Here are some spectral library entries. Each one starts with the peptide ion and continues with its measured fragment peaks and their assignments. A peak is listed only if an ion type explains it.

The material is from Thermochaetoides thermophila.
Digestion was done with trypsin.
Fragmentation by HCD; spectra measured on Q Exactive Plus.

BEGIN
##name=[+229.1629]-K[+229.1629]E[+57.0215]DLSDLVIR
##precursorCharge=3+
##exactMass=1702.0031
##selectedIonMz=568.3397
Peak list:
m/z 175.118 (I=530) = y1
m/z 230.170 (I=546) = intact tag
m/z 271.176 (I=120) = y2-NH3
m/z 444.762 (I=566) = b3++
m/z 500.354 (I=488) = y4
m/z 562.334 (I=124) = precursor-H2O+++
m/z 602.333 (I=1000) = b6++
m/z 658.875 (I=562) = b7++
m/z 708.406 (I=450) = b8++
m/z 815.499 (I=302) = y7
m/z 930.523 (I=97) = y8
END
Confidence in the match: 85%
Could also be: [+229.1629]-K[+229.1629]ED[+57.0215]LSDLVIR, 5%